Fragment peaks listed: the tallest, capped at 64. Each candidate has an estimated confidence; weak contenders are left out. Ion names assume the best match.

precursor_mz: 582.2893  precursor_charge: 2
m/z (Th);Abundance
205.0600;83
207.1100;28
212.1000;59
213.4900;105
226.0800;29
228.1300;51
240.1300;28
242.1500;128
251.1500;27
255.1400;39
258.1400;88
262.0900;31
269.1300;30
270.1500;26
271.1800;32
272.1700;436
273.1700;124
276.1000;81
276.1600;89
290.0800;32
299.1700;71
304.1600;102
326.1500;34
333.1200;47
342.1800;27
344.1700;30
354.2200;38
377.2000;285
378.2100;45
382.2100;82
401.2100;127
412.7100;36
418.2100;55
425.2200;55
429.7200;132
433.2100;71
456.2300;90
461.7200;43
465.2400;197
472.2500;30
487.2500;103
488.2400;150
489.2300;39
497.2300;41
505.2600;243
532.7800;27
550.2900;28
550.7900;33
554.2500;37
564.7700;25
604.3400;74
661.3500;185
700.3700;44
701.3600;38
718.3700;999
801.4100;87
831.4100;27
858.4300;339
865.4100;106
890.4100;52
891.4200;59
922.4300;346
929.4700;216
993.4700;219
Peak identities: b_3 (242.1500), y_2-18 (258.1400), int AGM(ox) (276.1000), y_2 (276.1600), b_4 (299.1700), int AGM(ox)G (333.1200), int GGVQ (342.1800), y_3 (377.2000), b_5-64 (382.2100), y_8-64^2+ (401.2100), y_9-64^2+ (429.7200), y_8^2+ (433.2100), y_9^2+ (461.7200), y_10-64^2+ (465.2400), y_4-18 (487.2500), y_4-17 (488.2400), y_10^2+ (497.2300), y_4 (505.2600), parent-64^2+ (550.2900), parent-64^2+ 13C (550.7900), y_5 (604.3400), y_6 (661.3500), y_7-18 (700.3700), y_7-17 (701.3600), y_7 (718.3700), y_8-64 (801.4100), y_9-64 (858.4300), y_8 (865.4100), y_9 (922.4300), y_10-64 (929.4700), y_10 (993.4700)
Likeliest peptide: GLAGM(ox)GGVQTEK [0.99]
Modifications: oxidation on M5 | Chemical formula: C47H82N14O18S | Calculated monoisotopic mass: 1162.5652 Da | Explained intensity: 71% | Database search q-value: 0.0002 | Precursor neutral mass: 1162.564 Da | Specificity: one end was not made by the enzyme | Stretches of unproven order: G1-L2, E11-K12

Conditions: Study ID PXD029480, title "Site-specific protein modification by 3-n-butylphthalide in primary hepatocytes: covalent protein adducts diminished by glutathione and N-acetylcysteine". Sample: Rattus norvegicus. Proteins were subjected to digestion with trypsin. MS instrument: Q Exactive HF-X.